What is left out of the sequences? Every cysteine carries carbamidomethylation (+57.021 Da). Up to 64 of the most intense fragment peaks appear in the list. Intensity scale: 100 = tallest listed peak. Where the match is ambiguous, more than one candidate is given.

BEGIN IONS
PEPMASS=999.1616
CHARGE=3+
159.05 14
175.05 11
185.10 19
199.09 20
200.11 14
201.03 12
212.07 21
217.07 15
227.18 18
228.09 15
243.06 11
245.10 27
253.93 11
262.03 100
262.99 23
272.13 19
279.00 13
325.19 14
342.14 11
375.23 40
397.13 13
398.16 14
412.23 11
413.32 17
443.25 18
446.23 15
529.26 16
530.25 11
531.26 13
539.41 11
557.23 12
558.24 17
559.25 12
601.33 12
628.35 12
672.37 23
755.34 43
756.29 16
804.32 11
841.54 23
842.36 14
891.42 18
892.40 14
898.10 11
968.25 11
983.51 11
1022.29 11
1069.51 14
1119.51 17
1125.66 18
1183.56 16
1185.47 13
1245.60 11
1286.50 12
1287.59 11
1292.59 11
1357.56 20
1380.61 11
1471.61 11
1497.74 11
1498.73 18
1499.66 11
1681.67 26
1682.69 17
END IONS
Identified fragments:
159.05: imm(W)
212.07: y2
245.10: b2-NH3 or b4++
262.03: b2
375.23: b3
398.16: y3
446.23: y7++
529.26: y4
531.26: a5
628.35: b6-H2O
755.34: y6
756.29: y6 isotope
841.54: y14++
891.42: y7
1119.51: y18++
1183.56: b10-NH3
1185.47: y9
1245.60: y21-H2O++
1286.50: y10
1287.59: y10 isotope
1357.56: y11
1681.67: y14
1682.69: y14 isotope
Proposed sequence: FNIIASLYDYNPNLATYMK[Label:13C(6)15N(2)]PEMWGK[Label:13C(6)15N(2)]
How sure: 98%
Neutral mass: 2994.463 Da
Stretches of unproven order: F1-N2, I4-L7, Y8-N11, P12-L14, Y17-M18, P20-E21, G24-K25

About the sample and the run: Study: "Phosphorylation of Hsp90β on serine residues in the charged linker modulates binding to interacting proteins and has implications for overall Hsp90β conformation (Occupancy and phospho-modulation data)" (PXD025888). Sample: Homo sapiens. MS/MS acquired on Orbitrap Fusion. The fragment scans are low resolution (about ±0.5 m/z).